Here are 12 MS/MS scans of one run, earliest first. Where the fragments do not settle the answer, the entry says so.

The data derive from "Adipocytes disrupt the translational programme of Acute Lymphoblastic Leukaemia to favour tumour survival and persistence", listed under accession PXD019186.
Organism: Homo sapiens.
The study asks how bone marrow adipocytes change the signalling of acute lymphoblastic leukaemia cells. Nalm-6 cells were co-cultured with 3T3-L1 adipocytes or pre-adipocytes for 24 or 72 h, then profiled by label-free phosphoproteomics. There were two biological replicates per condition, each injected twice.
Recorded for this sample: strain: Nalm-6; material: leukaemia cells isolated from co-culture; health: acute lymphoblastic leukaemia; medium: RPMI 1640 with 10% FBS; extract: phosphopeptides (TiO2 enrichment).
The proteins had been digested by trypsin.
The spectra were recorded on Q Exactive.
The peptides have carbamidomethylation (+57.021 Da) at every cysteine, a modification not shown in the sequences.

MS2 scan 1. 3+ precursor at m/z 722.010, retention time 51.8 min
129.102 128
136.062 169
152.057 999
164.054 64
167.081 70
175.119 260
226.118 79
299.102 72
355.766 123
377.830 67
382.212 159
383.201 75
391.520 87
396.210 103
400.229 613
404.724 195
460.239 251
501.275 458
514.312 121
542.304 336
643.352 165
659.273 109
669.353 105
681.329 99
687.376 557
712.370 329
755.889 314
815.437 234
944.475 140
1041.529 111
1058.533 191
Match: RQGSITS(+79.97)PQANEQSVTPQR (98%)
Modified residues: phosphorylation on S7
Bonds covered: 8 of 18
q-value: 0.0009
Organism: Homo sapiens
Assignments:
129.102 128 ?
136.062 169 ?
152.057 999 ?
164.054 64 ?
167.081 70 ?
175.119 260 y1
226.118 79 int(PQ)
299.102 72 ?
355.766 123 ?
377.830 67 ?
382.212 159 ?
383.201 75 y3-NH3
391.520 87 ?
396.210 103 ?
400.229 613 y3
404.724 195 ?
460.239 251 ?
501.275 458 y4
514.312 121 a5
542.304 336 b5
643.352 165 b6
659.273 109 ?
669.353 105 ?
681.329 99 ?
687.376 557 y6
712.370 329 b7-H3PO4
755.889 314 ?
815.437 234 y7
944.475 140 y8
1041.529 111 ?
1058.533 191 ?

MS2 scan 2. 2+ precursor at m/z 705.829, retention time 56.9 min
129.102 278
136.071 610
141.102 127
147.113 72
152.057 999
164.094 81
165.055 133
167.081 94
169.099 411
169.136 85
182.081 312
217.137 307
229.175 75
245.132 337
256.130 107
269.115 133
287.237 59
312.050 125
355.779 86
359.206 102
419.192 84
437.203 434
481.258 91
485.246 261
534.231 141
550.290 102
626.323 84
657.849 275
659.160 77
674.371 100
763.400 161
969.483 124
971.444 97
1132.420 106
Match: IMVHS(+79.97)PTKPASY (99%)
Modified residues: phosphorylation on S5
Bonds covered: 7 of 11
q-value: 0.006
Organism: Homo sapiens
Assignments:
129.102 278 ?
136.071 610 ?
141.102 127 ?
147.113 72 ?
152.057 999 ?
164.094 81 ?
165.055 133 ?
167.081 94 ?
169.099 411 ?
169.136 85 ?
182.081 312 y1
217.137 307 a2
229.175 75 ?
245.132 337 b2
256.130 107 int(PAS)
269.115 133 y2
287.237 59 ?
312.050 125 ?
355.779 86 ?
359.206 102 ?
419.192 84 y4-H2O
437.203 434 y4
481.258 91 b4
485.246 261 y9-H3PO4++
534.231 141 y9++
550.290 102 ?
626.323 84 ?
657.849 275 ?
659.160 77 ?
674.371 100 ?
763.400 161 y7
969.483 124 y9-H3PO4
971.444 97 ?
1132.420 106 ?

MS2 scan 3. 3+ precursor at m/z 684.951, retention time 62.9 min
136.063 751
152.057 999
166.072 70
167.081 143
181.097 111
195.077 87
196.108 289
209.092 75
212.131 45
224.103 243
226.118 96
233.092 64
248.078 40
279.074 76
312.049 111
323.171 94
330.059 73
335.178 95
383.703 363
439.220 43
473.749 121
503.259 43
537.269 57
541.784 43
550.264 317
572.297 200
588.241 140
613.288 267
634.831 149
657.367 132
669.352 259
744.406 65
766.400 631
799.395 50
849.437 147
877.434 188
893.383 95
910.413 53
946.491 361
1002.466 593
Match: YS(+79.97)PSNGPPQPT(+79.97)PPPHYR with an M+1 precursor (80%) or YSPS(+79.97)NGPPQPT(+79.97)PPPHYR with an M+1 precursor (10%)
The fragments leave the site open.
Organism: Homo sapiens
Assignments for the leading candidate:
136.063 751 ?
152.057 999 ?
166.072 70 ?
167.081 143 ?
181.097 111 ?
195.077 87 ?
196.108 289 ?
209.092 75 ?
212.131 45 ?
224.103 243 ?
226.118 96 ?
233.092 64 b2-H3PO4
248.078 40 ?
279.074 76 ?
312.049 111 ?
323.171 94 int(PPQ)
330.059 73 ?
335.178 95 y5++
383.703 363 y6++
439.220 43 ?
473.749 121 y8-H3PO4++
503.259 43 ?
537.269 57 ?
541.784 43 ?
550.264 317 int(PSNGPP)
572.297 200 y4
588.241 140 b6-H3PO4
613.288 267 ?
634.831 149 y11-H3PO4++
657.367 132 ?
669.352 259 y5
744.406 65 ?
766.400 631 y6
799.395 50 ?
849.437 147 y7-H3PO4
877.434 188 ?
893.383 95 ?
910.413 53 b9-H3PO4
946.491 361 y8-H3PO4
1002.466 593 ?

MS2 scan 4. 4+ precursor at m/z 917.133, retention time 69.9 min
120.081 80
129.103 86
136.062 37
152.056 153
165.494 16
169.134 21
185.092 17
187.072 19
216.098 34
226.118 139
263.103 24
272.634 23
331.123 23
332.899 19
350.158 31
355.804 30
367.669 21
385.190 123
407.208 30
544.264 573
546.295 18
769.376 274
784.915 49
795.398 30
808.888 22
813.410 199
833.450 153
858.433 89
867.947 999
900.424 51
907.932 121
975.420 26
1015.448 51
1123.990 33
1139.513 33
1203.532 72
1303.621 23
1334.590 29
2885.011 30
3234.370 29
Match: GSGEKPVSAPGDDTESLHS(+79.97)QGEEEFDMPQPPHGH (25%) or GSGEKPVSAPGDDTES(+79.97)LHSQGEEEFDMPQPPHGH (20%) or GSGEKPVSAPGDDT(+79.97)ESLHSQGEEEFDMPQPPHGH (15%)
The fragments leave the site open.
Assignments for the leading candidate:
120.081 80 imm(F)
129.103 86 ?
136.062 37 ?
152.056 153 ?
165.494 16 ?
169.134 21 ?
185.092 17 ?
187.072 19 int(GE)
216.098 34 ?
226.118 139 int(PQ)
263.103 24 int(FD)
272.634 23 y5++
331.123 23 b4
332.899 19 ?
350.158 31 y3
355.804 30 ?
367.669 21 ?
385.190 123 y7++
407.208 30 b9++
544.264 573 y5
546.295 18 ?
769.376 274 y7
784.915 49 ?
795.398 30 b9-H2O
808.888 22 ?
813.410 199 b9
833.450 153 ?
858.433 89 ?
867.947 999 ?
900.424 51 y8
907.932 121 ?
975.420 26 ?
1015.448 51 y9
1123.990 33 ?
1139.513 33 ?
1203.532 72 b24-H3PO4++
1303.621 23 ?
1334.590 29 b26-H3PO4++
2885.011 30 ?
3234.370 29 ?

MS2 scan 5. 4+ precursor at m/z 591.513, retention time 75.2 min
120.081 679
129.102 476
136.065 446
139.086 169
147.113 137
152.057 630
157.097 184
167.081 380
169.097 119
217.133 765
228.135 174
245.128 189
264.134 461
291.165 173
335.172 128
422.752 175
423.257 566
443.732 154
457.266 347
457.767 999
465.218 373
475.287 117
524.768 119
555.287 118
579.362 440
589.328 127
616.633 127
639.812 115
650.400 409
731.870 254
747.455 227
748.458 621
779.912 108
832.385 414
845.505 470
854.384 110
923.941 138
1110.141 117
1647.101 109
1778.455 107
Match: PFSSPSMS(+79.97)PSHGMNIHNLASGK (40%) or PFSSPS(+79.97)MSPSHGMNIHNLASGK (25%) or PFSS(+79.97)PSMSPSHGMNIHNLASGK (20%) or PFS(+79.97)SPSMSPSHGMNIHNLASGK (5%)
The fragments leave the site open.
Organism: Homo sapiens
Assignments for the leading candidate:
120.081 679 imm(F)
129.102 476 y1-H2O
136.065 446 ?
139.086 169 ?
147.113 137 y1
152.057 630 ?
157.097 184 ?
167.081 380 ?
169.097 119 ?
217.133 765 a2
228.135 174 ?
245.128 189 b2
264.134 461 ?
291.165 173 y3
335.172 128 ?
422.752 175 ?
423.257 566 ?
443.732 154 ?
457.266 347 ?
457.767 999 ?
465.218 373 ?
475.287 117 y5
524.768 119 ?
555.287 118 ?
579.362 440 ?
589.328 127 y6
616.633 127 ?
639.812 115 ?
650.400 409 ?
731.870 254 ?
747.455 227 ?
748.458 621 ?
779.912 108 ?
832.385 414 ?
845.505 470 ?
854.384 110 ?
923.941 138 y18-H3PO4++
1110.141 117 ?
1647.101 109 ?
1778.455 107 ?

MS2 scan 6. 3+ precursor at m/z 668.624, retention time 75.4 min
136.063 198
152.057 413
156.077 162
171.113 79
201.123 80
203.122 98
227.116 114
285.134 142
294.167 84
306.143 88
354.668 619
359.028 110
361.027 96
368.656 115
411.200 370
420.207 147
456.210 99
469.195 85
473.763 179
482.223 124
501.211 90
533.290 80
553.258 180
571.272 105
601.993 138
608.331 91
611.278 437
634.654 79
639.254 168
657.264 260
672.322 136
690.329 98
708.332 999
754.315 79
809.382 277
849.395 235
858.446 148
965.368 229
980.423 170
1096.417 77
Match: FHDTSS(+79.97)PLMVTPPSAEAH (70%) or FHDTS(+79.97)SPLMVTPPSAEAH (30%)
The fragments leave the site open.
Organism: Homo sapiens
Assignments for the leading candidate:
136.063 198 ?
152.057 413 ?
156.077 162 y1
171.113 79 ?
201.123 80 int(VT)
203.122 98 ?
227.116 114 y2
285.134 142 b2
294.167 84 ?
306.143 88 y6++
354.668 619 y7++
359.028 110 ?
361.027 96 ?
368.656 115 ?
411.200 370 ?
420.207 147 ?
456.210 99 int(PSAEA)
469.195 85 ?
473.763 179 ?
482.223 124 int(PPSAE)
501.211 90 b4
533.290 80 ?
553.258 180 int(PPSAEA)
571.272 105 ?
601.993 138 ?
608.331 91 ?
611.278 437 y6
634.654 79 ?
639.254 168 ?
657.264 260 b6-H3PO4
672.322 136 ?
690.329 98 ?
708.332 999 y7
754.315 79 b7-H3PO4
809.382 277 y8
849.395 235 ?
858.446 148 ?
965.368 229 b8
980.423 170 ?
1096.417 77 b9

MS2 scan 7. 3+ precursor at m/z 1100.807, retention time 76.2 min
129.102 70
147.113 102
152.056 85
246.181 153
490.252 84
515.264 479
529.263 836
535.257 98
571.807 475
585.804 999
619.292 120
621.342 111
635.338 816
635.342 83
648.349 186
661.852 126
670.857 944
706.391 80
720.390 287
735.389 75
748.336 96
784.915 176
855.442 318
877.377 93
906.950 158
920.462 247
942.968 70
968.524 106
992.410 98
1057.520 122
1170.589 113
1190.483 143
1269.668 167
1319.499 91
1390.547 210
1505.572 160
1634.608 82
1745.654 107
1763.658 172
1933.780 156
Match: GSGPVHISGQHLVAVEEDAES(+79.97)EDEEEEDVK (99%)
Modified residues: phosphorylation on S21
Bonds covered: 18 of 29
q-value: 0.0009
Organism: Homo sapiens
Assignments:
129.102 70 y1-H2O
147.113 102 y1
152.056 85 ?
246.181 153 y2
490.252 84 y4
515.264 479 ?
529.263 836 b11++
535.257 98 b6
571.807 475 ?
585.804 999 b12++
619.292 120 y5
621.342 111 ?
635.338 816 b13++
635.342 83 ?
648.349 186 b7
661.852 126 b14-H2O++
670.857 944 b14++
706.391 80 ?
720.390 287 b15++
735.389 75 b8
748.336 96 y6
784.915 176 b16++
855.442 318 ?
877.377 93 y7
906.950 158 b18++
920.462 247 b10
942.968 70 ?
968.524 106 ?
992.410 98 y8
1057.520 122 b11
1170.589 113 b12
1190.483 143 y10-H3PO4
1269.668 167 b13
1319.499 91 y11-H3PO4
1390.547 210 y12-H3PO4
1505.572 160 y13-H3PO4
1634.608 82 y14-H3PO4
1745.654 107 ?
1763.658 172 y15-H3PO4
1933.780 156 y17-H3PO4

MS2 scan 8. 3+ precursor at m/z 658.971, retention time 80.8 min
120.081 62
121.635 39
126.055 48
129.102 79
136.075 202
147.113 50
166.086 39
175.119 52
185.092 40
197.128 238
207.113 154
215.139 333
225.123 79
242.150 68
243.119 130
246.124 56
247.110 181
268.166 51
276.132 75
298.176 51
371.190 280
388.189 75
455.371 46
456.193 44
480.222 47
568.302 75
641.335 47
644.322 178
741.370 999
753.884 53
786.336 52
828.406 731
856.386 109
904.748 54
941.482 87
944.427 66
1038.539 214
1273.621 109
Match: ELAGNTSS(+79.97)PPLSPGRPSPM (65%) or ELAGNTS(+79.97)SPPLSPGRPSPM (20%) or ELAGNT(+79.97)SSPPLSPGRPSPM (5%)
The fragments leave the site open.
Organism: Homo sapiens
Assignments for the leading candidate:
120.081 62 ?
121.635 39 ?
126.055 48 ?
129.102 79 ?
136.075 202 ?
147.113 50 ?
166.086 39 ?
175.119 52 ?
185.092 40 int(SP)
197.128 238 ?
207.113 154 ?
215.139 333 a2
225.123 79 b2-H2O
242.150 68 int(LAG)
243.119 130 ?
246.124 56 ?
247.110 181 y2
268.166 51 ?
276.132 75 ?
298.176 51 int(PLS)
371.190 280 b4
388.189 75 ?
455.371 46 ?
456.193 44 ?
480.222 47 ?
568.302 75 y11++
641.335 47 ?
644.322 178 y6
741.370 999 y7
753.884 53 y15-H3PO4++
786.336 52 ?
828.406 731 y8
856.386 109 b17-NH3++
904.748 54 ?
941.482 87 y9
944.427 66 ?
1038.539 214 y10
1273.621 109 ?

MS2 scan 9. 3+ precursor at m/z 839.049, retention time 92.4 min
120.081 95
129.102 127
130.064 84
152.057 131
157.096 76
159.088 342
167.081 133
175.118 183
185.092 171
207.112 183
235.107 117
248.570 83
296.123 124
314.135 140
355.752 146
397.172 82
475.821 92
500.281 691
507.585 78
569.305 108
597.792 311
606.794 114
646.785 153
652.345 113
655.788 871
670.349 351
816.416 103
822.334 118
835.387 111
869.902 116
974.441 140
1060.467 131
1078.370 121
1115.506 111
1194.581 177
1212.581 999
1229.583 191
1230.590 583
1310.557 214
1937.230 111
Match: SFNSDSPSIIGVPSETQTS(+79.97)PVER with an M+1 precursor (90%)
Modified residues: phosphorylation on S19
Bonds covered: 4 of 22
Organism: Homo sapiens
Assignments:
120.081 95 imm(F)
129.102 127 int(GV-CO)
130.064 84 ?
152.057 131 ?
157.096 76 int(GV)
159.088 342 ?
167.081 133 int(SP-H2O)
175.118 183 y1
185.092 171 int(SP)
207.112 183 a2
235.107 117 b2
248.570 83 ?
296.123 124 int(PSE-H2O)
314.135 140 int(PSE)
355.752 146 ?
397.172 82 ?
475.821 92 ?
500.281 691 y4
507.585 78 ?
569.305 108 y5-H3PO4
597.792 311 ?
606.794 114 y11-H3PO4++
646.785 153 ?
652.345 113 ?
655.788 871 y11++
670.349 351 y6-H3PO4
816.416 103 ?
822.334 118 ?
835.387 111 ?
869.902 116 ?
974.441 140 ?
1060.467 131 ?
1078.370 121 ?
1115.506 111 ?
1194.581 177 ?
1212.581 999 y11-H3PO4
1229.583 191 ?
1230.590 583 ?
1310.557 214 y11
1937.230 111 ?

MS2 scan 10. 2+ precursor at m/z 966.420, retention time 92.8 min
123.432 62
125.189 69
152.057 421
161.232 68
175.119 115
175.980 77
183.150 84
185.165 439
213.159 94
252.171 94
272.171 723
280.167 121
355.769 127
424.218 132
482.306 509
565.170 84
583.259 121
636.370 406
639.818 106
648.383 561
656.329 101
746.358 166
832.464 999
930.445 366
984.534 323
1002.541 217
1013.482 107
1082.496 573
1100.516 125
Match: IVSGS(+79.97)PIST(+79.97)PSPS(+79.97)PLPR (65%) or IVS(+79.97)GSPIST(+79.97)PSPS(+79.97)PLPR (20%) or IVSGS(+79.97)PIS(+79.97)TPSPS(+79.97)PLPR (5%)
The fragments leave the site open.
Organism: Homo sapiens
Assignments for the leading candidate:
123.432 62 ?
125.189 69 ?
152.057 421 ?
161.232 68 ?
175.119 115 y1
175.980 77 ?
183.150 84 ?
185.165 439 a2
213.159 94 b2
252.171 94 ?
272.171 723 y2
280.167 121 ?
355.769 127 ?
424.218 132 ?
482.306 509 y4
565.170 84 ?
583.259 121 ?
636.370 406 b7-H3PO4
639.818 106 ?
648.383 561 y6-H3PO4
656.329 101 ?
746.358 166 y6
832.464 999 y8-H3PO4
930.445 366 y8
984.534 323 ?
1002.541 217 ?
1013.482 107 y9-H3PO4
1082.496 573 ?
1100.516 125 y10-H3PO4

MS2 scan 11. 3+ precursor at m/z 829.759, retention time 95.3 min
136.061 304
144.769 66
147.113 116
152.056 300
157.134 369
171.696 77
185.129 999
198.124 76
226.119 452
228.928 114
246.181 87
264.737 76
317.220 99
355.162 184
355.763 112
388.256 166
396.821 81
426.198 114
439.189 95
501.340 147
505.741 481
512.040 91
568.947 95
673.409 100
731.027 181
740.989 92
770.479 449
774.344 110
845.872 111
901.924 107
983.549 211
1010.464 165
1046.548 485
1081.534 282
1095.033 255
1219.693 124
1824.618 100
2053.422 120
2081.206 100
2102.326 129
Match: IAIPQEAYNAVHVSGS(+79.97)PTALAAVK (75%) or IAIPQEAYNAVHVS(+79.97)GSPTALAAVK (15%)
The fragments leave the site open.
Organism: Homo sapiens
Assignments for the leading candidate:
136.061 304 ?
144.769 66 ?
147.113 116 y1
152.056 300 ?
157.134 369 a2
171.696 77 ?
185.129 999 b2
198.124 76 int(PQ-CO)
226.119 452 int(PQ)
228.928 114 ?
246.181 87 y2
264.737 76 ?
317.220 99 y3
355.162 184 int(PQE)
355.763 112 ?
388.256 166 y4
396.821 81 ?
426.198 114 int(PQEA)
439.189 95 ?
501.340 147 y5
505.741 481 ?
512.040 91 ?
568.947 95 ?
673.409 100 ?
731.027 181 ?
740.989 92 ?
770.479 449 y8
774.344 110 ?
845.872 111 ?
901.924 107 ?
983.549 211 y11-H3PO4
1010.464 165 ?
1046.548 485 y21-H3PO4++
1081.534 282 y11
1095.033 255 ?
1219.693 124 y13-H3PO4
1824.618 100 ?
2053.422 120 ?
2081.206 100 ?
2102.326 129 ?

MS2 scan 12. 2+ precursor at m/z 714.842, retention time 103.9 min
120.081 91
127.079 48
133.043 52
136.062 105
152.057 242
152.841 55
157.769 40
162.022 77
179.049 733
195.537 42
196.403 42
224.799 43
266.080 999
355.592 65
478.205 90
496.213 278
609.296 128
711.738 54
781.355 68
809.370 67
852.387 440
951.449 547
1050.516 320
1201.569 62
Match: QRQYFELQCR with an M+1 precursor (30%)
Assignments:
120.081 91 imm(F)
127.079 48 ?
133.043 52 imm(C(cam))
136.062 105 ?
152.057 242 ?
152.841 55 ?
157.769 40 ?
162.022 77 ?
179.049 733 ?
195.537 42 ?
196.403 42 ?
224.799 43 ?
266.080 999 ?
355.592 65 ?
478.205 90 ?
496.213 278 ?
609.296 128 ?
711.738 54 ?
781.355 68 ?
809.370 67 ?
852.387 440 b6
951.449 547 ?
1050.516 320 ?
1201.569 62 ?